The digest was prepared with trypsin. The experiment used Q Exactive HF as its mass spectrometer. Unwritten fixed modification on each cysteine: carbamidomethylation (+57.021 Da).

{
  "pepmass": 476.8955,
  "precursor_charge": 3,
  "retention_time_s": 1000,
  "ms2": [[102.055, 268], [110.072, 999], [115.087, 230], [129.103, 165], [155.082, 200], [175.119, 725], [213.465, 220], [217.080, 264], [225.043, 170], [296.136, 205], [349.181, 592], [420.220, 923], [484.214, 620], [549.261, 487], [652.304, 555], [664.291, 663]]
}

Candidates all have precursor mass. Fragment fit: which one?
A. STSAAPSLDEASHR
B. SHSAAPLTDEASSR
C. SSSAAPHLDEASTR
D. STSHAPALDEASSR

Candidate D. Matched fragment ions of the b and y series: 1 for A, 5 for B, 1 for C and 7 for D.

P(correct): 99%
Assignments: y1 (175.119); y3 (349.181); y4 (420.220); y5 (549.261); y6 (664.291); b5 (484.214); b7 (652.304); SHA internal (296.136); immonium E (102.055); immonium H (110.072)